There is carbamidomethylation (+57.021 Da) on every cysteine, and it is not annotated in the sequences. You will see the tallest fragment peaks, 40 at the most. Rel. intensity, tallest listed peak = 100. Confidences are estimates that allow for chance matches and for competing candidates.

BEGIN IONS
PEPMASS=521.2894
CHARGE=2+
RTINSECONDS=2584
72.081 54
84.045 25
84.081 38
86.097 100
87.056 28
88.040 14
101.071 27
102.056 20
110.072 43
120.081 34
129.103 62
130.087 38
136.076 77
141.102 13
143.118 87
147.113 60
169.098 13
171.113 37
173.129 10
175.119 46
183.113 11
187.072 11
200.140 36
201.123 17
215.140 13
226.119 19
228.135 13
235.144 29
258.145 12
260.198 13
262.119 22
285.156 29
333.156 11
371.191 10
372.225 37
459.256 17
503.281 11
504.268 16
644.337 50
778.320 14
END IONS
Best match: GINIGQSPQK [0.99]
Monoisotopic mass: 1040.5615 Da; Species: Caenorhabditis elegans
Peak labels: 147.113 -> y1; 372.225 -> y3; 459.256 -> y4; 644.337 -> y6; 171.113 -> b2; 285.156 -> b3; 129.103 -> y1-H2O; 130.087 -> y1-NH3; 258.145 -> y2-NH3; 143.118 -> a2; 84.045 -> immonium Q-NH3; 84.081 -> immonium K-NH3; 86.097 -> immonium L/I; 87.056 -> immonium N; 101.071 -> immonium Q

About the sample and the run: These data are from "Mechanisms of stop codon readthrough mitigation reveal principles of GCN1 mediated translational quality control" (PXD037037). Species in the dataset: Caenorhabditis elegans and Homo sapiens. The protease used was trypsin. Peptides were fragmented with HCD and the spectra were recorded on Q Exactive HF.